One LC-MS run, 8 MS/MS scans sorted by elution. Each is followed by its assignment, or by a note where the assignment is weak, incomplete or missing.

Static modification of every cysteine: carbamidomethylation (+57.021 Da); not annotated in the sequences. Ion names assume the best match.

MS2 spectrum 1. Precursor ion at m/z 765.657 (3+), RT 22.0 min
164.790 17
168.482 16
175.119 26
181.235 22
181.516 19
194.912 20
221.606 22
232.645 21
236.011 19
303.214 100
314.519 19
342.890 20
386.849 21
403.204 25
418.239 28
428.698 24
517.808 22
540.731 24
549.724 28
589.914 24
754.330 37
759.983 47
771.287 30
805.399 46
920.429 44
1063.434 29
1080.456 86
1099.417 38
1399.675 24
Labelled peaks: 175.119 is y1+, 303.214 is y2+, 418.239 is y3+, 805.399 is y6+, 403.204 is y6++, 920.429 is y7+, 1080.456 is y8+, 540.731 is y8++, 754.330 is y13++, 1063.434 is y8-NH3+, 771.287 is b7-NH3+, 1099.417 is b11-NH3+, 549.724 is b11-H2O++, 759.983 is precursor-NH3+++
Candidates:
- QEDKDGDGVGDVCDNCIDKR: 0.90
Chemical formula: C88H143N29O39S2; Explained intensity: 66%; Protein match: YD repeat protein (Fjoh_0606, A5FMC0); Location: 3160-3179

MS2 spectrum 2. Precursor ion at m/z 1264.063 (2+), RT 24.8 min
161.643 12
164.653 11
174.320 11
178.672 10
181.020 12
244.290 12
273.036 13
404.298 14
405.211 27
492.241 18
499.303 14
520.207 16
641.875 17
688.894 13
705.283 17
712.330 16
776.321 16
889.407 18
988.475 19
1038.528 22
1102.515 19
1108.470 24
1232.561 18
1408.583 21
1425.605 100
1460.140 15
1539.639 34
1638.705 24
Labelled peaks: 405.211 is y5+, 492.241 is y6+, 1108.470 is y11+, 1425.605 is y14+, 1539.639 is y15+, 1638.705 is y16+, 520.207 is b4+, 705.283 is b6+, 776.321 is b7+, 889.407 is b8+, 988.475 is b9+, 1102.515 is b10+, 1408.583 is y14-NH3+
Candidates:
- M[Oxidation]KEDGQAIVNPGYENNQMSGGSGK: 0.90
Chemical formula: C102H163N31O40S2; Explained intensity: 63%; Protein match: YD repeat protein (Fjoh_0606, A5FMC0); Location: 3588-3611

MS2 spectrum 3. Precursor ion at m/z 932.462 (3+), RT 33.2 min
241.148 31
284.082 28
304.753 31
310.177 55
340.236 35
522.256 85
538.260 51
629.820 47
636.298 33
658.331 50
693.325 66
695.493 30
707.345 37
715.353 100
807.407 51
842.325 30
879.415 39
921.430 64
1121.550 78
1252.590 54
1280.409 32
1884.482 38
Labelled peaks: no ion series assigned
Candidates: not identified

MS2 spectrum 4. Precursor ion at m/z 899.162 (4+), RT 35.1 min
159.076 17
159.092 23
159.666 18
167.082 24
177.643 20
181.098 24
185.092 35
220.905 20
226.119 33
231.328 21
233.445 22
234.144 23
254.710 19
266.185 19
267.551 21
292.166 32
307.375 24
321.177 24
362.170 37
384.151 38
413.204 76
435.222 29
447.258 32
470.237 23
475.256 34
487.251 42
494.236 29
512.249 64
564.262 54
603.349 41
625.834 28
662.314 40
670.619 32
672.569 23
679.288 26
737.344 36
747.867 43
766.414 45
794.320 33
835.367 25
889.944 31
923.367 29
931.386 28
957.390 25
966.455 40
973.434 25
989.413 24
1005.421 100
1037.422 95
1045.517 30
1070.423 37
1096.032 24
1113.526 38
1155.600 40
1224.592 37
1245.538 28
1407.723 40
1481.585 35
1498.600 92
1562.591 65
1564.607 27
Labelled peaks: 234.144 is y2+, 321.177 is y3+, 435.222 is y4+, 564.262 is y5+, 679.288 is y6+, 794.320 is y7+, 923.367 is y8+, 1070.423 is y9+, 1562.591 is y13+, 931.386 is y16++, 1037.422 is y18++, 292.166 is b2+, 766.414 is b6+, 1407.723 is b13+, 1498.600 is y13-CH4SO+, 1005.421 is y18-CH4SO++, 362.170 is int. PTY, 384.151 is int. PDGN, 413.204 is int. PSID, 475.256 is int. PTYL, 512.249 is int. PDGNK
Candidates:
- YKPTYLPSIDASALPDGNKPM[Oxidation]TM[Oxidation]FEDDENSSK: 0.90
Chemical formula: C155H237N37O57S2; Explained intensity: 47%; Protein match: Hypothetical lipoprotein (Fjoh_4802, A5FAH6); Location: 30-61

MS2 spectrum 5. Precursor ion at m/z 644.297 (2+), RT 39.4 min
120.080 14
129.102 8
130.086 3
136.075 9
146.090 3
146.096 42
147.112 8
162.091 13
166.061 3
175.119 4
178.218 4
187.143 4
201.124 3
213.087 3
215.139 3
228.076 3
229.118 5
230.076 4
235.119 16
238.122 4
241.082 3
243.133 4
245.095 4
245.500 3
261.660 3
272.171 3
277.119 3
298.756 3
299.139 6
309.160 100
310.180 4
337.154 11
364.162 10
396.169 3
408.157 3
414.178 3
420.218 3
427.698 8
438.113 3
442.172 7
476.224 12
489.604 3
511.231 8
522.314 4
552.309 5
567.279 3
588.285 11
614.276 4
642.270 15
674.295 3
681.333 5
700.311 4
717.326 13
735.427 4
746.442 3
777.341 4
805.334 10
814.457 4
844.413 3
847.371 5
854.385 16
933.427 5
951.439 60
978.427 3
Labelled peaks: no ion series assigned
Candidates: unassigned

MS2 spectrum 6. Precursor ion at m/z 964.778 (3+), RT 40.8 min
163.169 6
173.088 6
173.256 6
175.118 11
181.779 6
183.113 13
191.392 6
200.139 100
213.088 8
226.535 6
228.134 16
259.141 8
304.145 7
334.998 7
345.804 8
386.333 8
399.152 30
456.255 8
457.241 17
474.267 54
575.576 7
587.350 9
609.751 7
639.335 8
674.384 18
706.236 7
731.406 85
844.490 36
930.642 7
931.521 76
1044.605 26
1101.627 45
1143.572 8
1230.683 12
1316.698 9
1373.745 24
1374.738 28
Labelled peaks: no ion series assigned
Candidates: no reliable match

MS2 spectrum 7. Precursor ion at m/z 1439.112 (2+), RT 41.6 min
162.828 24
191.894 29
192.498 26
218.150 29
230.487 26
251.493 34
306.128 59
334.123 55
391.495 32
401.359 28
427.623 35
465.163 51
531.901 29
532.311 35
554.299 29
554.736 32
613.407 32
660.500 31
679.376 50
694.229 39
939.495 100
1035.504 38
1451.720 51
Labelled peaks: 218.150 is y2+, 532.311 is y5+, 679.376 is y6+, 939.495 is y8+, 1451.720 is y13+, 334.123 is b2+, 465.163 is b3+, 694.229 is b5+, 306.128 is a2+
Candidates:
- M[Oxidation]WMNDPDGDGFGSPTAENPYFNTVAK: 0.85
Chemical formula: C126H177N31O43S2; Explained intensity: 52%; Protein match: Candidate alpha-glycosidase Glycoside hydrolase family 13 (Fjoh_1408, A5FK34); Location: 487-512

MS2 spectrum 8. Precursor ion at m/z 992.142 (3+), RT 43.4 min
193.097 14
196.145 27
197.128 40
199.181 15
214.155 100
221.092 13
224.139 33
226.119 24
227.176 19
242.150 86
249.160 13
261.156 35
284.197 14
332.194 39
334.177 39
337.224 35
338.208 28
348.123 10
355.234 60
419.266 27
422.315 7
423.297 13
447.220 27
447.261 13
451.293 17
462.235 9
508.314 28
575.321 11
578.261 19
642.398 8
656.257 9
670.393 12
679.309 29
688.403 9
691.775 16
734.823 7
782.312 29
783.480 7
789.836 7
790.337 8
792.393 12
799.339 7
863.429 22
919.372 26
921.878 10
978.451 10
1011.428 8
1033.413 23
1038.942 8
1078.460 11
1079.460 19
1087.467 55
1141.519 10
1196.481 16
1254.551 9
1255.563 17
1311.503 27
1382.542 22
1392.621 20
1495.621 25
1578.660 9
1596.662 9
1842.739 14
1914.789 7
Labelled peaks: 261.156 is y2+, 332.194 is y3+, 447.220 is y4+, 578.261 is y5+, 679.309 is y6+, 792.393 is y7+, 863.429 is y8+, 978.451 is y9+, 1141.519 is y10+, 1255.563 is y11+, 1392.621 is y12+, 338.208 is b3+, 451.293 is b4+, 508.314 is b5+, 1038.942 is y19-NH3++, 1087.467 is y20-NH3++, 197.128 is a2+, 423.297 is a4+, 226.119 is int. PGA, 284.197 is int. LIG, 334.177 is int. IGY, 348.123 is int. TMD, 447.261 is int. LIGY
Candidates:
- [Gln->pyro-Glu]-QILIGYIPGATNGWDHNYDALTMDANK: 0.99
Chemical formula: C133H196N34O42S; Explained intensity: 39%; Protein match: T9SS C-terminal target domain-containing protein (Fjoh_3818, A5FD96); Location: 70-96

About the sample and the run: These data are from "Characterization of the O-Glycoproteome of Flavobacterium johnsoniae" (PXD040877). The sample under study is from Flavobacterium johnsoniae UW101. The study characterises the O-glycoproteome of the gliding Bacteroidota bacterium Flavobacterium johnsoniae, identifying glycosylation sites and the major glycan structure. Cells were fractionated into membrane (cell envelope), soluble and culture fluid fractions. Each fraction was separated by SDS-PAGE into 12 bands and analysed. Digest: trypsin. The mass spectrometer used for acquisition was Orbitrap Fusion Lumos.